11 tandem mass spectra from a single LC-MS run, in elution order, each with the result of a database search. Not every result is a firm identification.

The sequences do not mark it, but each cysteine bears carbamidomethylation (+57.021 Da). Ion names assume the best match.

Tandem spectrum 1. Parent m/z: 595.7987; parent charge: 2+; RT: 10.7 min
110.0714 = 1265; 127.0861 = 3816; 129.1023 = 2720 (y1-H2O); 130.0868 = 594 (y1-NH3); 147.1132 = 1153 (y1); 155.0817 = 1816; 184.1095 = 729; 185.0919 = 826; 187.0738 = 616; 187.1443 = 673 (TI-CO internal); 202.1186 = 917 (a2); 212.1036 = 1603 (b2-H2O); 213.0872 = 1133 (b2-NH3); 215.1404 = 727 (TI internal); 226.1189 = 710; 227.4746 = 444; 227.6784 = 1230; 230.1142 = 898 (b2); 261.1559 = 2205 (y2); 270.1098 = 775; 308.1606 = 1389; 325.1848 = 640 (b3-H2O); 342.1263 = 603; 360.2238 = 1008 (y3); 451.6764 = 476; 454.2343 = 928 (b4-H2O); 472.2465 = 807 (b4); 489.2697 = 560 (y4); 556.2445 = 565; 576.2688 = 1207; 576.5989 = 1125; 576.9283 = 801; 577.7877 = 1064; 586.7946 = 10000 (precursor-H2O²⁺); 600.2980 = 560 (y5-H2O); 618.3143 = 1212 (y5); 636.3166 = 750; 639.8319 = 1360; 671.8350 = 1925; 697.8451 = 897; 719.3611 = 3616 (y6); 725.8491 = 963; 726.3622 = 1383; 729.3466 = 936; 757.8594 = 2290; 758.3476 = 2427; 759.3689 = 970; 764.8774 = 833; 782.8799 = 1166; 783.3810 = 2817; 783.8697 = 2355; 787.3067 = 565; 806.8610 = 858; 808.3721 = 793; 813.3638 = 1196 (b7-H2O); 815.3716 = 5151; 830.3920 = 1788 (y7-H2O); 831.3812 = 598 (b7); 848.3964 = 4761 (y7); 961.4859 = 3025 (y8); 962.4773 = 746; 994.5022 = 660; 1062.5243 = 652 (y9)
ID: QTIETEEVNK - almost certain
PTMs: none; Monoisotopic mass: 1189.5826 Da; Intensity explained: 47%

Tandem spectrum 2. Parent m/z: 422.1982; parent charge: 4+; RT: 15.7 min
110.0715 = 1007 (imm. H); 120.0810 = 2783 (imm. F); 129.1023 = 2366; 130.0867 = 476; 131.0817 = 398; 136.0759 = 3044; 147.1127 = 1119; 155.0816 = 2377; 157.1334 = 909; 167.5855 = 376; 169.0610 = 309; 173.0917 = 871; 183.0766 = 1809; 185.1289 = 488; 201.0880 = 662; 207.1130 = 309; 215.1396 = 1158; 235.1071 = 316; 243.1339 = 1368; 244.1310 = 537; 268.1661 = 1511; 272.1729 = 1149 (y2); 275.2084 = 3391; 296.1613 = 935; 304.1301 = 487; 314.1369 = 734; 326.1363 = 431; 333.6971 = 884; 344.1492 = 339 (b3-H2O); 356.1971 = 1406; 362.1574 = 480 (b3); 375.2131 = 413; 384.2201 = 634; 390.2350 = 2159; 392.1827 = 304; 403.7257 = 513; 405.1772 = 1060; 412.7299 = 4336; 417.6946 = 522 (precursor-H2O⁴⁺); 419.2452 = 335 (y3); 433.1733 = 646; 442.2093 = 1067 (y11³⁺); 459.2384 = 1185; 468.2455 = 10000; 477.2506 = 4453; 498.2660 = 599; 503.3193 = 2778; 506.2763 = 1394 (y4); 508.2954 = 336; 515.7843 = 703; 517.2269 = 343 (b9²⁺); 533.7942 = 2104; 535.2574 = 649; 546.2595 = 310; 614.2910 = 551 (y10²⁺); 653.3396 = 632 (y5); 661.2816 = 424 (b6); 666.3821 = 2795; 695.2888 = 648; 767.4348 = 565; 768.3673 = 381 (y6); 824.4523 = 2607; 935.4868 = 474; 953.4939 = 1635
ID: HSHPSDEKDFSFPR - highly likely
PTMs: none; Monoisotopic mass: 1684.7594 Da; Intensity explained: 14%

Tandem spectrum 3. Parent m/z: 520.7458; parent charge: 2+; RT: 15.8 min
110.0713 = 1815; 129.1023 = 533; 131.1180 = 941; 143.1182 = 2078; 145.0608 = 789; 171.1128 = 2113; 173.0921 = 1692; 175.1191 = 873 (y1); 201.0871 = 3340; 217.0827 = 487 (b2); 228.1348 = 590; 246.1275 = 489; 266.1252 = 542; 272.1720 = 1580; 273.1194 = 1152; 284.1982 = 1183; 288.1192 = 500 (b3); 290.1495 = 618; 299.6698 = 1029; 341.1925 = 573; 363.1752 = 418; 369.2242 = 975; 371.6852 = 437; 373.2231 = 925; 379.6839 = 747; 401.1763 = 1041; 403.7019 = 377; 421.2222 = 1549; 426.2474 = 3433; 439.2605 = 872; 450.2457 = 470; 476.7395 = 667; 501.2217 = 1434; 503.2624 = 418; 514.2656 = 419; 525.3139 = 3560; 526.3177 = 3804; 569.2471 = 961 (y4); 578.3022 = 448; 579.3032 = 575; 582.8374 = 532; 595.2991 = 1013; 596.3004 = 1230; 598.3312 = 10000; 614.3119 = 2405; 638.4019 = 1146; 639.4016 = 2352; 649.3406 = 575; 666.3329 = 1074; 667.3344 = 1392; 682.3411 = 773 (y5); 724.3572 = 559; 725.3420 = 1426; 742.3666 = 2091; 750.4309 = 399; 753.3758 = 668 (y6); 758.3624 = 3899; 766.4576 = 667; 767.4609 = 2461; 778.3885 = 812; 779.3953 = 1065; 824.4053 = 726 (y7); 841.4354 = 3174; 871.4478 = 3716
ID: TDAALYACR - highly likely
PTMs: only the fixed ones; Monoisotopic mass: 1039.4757 Da; Intensity explained: 6%
Looks chimeric with: SGQQIVGPPR (2+, m/z 519.79): 145.0608 (b2), 272.1720 (y2), 273.1194 (b3), 369.2242 (y3), 401.1763 (b4), 426.2474 (y4), 514.2656 (b5), 525.3139 (y5), 638.4019 (y6), 766.4576 (y7)

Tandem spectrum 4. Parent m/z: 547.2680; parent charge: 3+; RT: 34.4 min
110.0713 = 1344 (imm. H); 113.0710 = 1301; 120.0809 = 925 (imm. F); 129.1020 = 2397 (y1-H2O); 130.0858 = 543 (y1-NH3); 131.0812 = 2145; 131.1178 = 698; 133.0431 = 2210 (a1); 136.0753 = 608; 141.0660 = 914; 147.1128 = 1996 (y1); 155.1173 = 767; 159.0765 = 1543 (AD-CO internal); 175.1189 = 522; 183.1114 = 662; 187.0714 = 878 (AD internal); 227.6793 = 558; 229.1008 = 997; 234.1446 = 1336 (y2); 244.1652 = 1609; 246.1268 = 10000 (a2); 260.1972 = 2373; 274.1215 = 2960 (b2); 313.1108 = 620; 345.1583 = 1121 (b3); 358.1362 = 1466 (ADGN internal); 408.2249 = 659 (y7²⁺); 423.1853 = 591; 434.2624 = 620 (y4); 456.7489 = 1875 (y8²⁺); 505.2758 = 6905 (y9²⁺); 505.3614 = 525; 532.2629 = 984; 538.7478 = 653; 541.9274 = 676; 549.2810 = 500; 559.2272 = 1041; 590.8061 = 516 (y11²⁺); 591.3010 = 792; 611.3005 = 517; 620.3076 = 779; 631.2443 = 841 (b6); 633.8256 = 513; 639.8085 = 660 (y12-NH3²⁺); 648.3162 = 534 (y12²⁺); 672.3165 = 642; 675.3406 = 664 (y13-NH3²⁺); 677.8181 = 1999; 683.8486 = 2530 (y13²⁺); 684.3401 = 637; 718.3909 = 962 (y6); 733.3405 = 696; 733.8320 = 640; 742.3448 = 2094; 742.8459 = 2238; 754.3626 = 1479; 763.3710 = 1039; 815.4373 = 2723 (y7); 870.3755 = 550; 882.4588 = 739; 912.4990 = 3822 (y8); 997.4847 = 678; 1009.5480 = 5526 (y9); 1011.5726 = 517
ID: CLADGNPPPHFSISK - almost certain
PTMs: only the fixed ones; Monoisotopic mass: 1638.7824 Da; Intensity explained: 62%

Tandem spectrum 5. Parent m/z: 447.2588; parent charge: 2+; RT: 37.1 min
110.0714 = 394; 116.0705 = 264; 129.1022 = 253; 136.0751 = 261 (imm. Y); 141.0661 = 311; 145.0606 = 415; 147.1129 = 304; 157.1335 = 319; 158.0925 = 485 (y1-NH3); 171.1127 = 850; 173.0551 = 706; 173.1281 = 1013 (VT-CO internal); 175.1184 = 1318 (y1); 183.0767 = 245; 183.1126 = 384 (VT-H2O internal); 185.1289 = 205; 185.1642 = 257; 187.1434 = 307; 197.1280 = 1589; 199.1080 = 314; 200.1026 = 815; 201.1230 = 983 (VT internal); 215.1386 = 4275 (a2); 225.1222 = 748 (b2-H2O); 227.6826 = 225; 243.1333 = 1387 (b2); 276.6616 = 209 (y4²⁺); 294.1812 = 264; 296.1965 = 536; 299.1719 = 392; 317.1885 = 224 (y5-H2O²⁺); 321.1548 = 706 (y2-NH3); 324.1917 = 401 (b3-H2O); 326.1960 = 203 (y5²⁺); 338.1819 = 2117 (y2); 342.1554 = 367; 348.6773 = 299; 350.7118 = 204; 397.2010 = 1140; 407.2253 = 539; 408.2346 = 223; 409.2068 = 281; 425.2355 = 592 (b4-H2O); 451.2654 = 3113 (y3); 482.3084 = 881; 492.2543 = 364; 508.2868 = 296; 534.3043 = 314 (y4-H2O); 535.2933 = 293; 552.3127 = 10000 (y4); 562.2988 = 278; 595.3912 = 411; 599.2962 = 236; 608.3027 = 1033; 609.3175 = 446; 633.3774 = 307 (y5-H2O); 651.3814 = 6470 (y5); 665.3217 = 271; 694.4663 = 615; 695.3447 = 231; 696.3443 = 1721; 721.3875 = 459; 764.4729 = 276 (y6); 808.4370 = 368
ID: ELVTLYR - almost certain
PTMs: none; Monoisotopic mass: 892.5018 Da; Intensity explained: 64%

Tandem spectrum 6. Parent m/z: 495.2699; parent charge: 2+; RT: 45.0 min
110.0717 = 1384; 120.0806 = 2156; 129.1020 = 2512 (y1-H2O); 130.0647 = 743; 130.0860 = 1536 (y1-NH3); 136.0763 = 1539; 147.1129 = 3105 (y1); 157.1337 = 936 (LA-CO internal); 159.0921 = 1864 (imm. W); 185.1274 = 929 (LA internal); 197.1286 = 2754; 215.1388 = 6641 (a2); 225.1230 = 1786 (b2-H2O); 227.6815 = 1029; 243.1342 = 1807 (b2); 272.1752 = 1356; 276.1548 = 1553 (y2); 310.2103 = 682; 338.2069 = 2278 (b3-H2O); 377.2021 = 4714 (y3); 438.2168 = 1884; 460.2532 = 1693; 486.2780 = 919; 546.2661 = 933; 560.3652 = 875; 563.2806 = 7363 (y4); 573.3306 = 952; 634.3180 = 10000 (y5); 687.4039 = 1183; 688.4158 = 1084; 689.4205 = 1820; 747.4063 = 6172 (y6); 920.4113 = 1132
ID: ELLAWTEK - almost certain
PTMs: none; Monoisotopic mass: 988.5229 Da; Intensity explained: 69%

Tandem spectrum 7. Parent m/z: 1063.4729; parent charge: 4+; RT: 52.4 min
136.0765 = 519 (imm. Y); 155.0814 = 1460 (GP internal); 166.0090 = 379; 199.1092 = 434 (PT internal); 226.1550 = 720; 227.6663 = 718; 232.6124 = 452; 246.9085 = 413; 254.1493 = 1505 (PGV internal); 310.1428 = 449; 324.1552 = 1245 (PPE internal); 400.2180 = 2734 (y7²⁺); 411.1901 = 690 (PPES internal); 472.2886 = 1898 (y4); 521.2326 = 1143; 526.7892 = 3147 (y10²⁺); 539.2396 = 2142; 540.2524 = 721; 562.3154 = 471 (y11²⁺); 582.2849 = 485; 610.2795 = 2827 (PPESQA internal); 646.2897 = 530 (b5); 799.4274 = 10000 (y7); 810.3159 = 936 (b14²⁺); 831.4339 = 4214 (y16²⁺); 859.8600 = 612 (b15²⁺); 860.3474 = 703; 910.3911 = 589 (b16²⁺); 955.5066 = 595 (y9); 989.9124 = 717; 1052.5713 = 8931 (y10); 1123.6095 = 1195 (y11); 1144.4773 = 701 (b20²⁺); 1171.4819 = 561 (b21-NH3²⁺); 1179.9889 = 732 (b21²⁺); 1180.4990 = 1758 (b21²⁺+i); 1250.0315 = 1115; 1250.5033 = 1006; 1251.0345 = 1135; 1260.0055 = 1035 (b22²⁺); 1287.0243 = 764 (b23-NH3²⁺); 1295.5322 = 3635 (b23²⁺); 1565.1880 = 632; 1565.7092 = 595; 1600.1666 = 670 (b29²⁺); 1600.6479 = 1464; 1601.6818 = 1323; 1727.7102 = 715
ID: GHHWQGPACENGCQVTGTFYACAPPESQAPGVPTEPSIR - highly likely
PTMs: only the fixed ones; Monoisotopic mass: 4249.8793 Da; Intensity explained: 76%

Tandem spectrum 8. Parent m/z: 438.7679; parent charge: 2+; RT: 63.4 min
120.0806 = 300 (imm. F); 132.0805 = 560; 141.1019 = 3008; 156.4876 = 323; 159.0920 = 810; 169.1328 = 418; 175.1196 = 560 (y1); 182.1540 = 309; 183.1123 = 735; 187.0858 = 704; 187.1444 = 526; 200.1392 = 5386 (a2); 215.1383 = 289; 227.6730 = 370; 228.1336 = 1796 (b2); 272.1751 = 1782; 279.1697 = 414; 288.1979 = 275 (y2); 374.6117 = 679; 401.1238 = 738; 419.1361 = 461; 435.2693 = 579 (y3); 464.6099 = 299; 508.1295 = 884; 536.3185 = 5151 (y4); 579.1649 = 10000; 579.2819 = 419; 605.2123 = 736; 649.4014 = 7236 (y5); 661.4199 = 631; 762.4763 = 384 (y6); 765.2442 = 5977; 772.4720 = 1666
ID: NLITFLR - almost certain
PTMs: none; Monoisotopic mass: 875.5229 Da; Intensity explained: 40%

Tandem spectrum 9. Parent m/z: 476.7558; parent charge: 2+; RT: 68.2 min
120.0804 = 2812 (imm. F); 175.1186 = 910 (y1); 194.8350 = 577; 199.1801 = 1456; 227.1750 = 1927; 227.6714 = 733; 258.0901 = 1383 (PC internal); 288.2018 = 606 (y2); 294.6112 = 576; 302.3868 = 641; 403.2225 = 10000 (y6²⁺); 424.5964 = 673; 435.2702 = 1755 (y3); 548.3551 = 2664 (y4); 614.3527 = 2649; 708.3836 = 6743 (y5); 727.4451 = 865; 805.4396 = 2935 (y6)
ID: FPCIFLR - almost certain
PTMs: only the fixed ones; Monoisotopic mass: 951.5000 Da; Intensity explained: 75%

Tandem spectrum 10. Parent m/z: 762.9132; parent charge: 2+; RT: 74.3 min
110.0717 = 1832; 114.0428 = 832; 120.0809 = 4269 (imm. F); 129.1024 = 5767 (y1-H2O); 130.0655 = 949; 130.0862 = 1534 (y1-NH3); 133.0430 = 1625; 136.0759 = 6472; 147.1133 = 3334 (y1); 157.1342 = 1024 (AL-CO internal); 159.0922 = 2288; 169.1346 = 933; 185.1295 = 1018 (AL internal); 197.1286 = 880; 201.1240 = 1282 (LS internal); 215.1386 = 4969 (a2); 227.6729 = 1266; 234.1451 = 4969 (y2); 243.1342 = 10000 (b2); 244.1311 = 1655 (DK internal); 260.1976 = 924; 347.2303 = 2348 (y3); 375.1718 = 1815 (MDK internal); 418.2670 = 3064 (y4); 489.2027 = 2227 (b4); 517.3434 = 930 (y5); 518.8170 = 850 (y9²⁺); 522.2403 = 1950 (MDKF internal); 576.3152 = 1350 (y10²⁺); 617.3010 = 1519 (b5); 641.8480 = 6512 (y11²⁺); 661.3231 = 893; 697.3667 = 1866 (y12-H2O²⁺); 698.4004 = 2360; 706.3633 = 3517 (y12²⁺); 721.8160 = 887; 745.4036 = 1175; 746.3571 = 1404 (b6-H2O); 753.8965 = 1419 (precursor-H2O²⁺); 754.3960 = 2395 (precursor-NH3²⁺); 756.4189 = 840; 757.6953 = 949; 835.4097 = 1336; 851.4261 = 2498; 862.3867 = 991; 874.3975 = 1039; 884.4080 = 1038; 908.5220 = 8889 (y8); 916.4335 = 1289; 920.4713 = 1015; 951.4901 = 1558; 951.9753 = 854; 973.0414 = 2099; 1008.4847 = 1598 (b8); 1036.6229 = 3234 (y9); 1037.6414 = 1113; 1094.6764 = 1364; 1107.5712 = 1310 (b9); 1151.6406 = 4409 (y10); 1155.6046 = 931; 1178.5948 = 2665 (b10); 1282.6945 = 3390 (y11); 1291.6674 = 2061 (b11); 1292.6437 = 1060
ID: LEMDKFPFVALSK - almost certain
PTMs: none; Monoisotopic mass: 1523.8058 Da; Intensity explained: 70%

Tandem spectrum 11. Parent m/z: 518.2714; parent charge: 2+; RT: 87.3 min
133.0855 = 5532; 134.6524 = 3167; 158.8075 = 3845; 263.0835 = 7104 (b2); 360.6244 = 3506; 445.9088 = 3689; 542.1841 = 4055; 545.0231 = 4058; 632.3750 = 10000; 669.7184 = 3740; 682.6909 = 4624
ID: MMTGAGNILK - about even

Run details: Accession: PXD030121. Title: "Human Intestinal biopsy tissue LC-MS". The sample under study is from Homo sapiens. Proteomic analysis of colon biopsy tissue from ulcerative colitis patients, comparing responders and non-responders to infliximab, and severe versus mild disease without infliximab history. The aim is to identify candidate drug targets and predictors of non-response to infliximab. Recorded for this sample: material: colon biopsy tissue; clinical group: severe ulcerative colitis; treatment: none (no infliximab history). The proteins were cleaved with trypsin. Fragmentation was carried out by HCD, with Orbitrap Exploris 480 as the instrument.